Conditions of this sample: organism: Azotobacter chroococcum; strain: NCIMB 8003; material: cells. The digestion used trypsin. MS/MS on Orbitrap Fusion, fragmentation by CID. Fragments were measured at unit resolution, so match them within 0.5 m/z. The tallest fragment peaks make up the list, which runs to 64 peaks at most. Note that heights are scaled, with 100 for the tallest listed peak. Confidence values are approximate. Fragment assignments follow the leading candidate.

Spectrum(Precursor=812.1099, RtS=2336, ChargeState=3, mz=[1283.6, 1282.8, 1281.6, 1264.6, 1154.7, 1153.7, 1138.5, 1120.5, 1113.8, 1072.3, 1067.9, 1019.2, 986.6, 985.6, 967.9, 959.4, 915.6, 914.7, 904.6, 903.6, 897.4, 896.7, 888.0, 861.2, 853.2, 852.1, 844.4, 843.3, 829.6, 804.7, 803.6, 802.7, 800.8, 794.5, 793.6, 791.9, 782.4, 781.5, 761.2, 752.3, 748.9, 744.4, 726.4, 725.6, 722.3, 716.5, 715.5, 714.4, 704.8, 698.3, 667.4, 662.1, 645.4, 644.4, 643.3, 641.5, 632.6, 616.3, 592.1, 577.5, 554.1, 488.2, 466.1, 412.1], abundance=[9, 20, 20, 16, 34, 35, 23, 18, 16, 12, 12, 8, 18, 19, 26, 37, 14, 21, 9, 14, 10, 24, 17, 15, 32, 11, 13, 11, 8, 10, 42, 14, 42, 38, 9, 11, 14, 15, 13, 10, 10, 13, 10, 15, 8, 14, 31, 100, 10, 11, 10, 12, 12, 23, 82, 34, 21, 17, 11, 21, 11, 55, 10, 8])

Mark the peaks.
y13 2+ (577.5) | b12 2+ (641.5) | y7 (643.3) | y7 isotope (644.4) | y8 (714.4) | y8 isotope (715.5) | y16 2+ or b14 2+ (725.6) | b15 2+ (761.2) | y17-H2O 2+ (794.5) | b16-H2O 2+ (802.7) | y17 2+ (803.6) | b8 (829.6) | b17-H2O 2+ (852.1) | y18 2+ (853.2) | b17 2+ (861.2) | b18 2+ (896.7) | y19 2+ (903.6) | y10 (914.7) | y10 isotope (915.6) | y20 2+ (967.9) | y11 or b9 (985.6) | y22 2+ (1067.9) | b10 (1113.8) | y13 or y24 2+ (1153.7)

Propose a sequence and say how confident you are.
QGDTVQTVRQPAPAATVAPAAASAR
Match confidence: 0.99

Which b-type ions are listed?
b8, b10, b12, b15, b17 and b18.

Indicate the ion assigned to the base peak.
What appears at m/z 714.4 is y8, namely the last 8 residues (APAAASAR), charge 1+.

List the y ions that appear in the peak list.
y7, y8, y10, y13, y17, y18, y19, y20 and y22.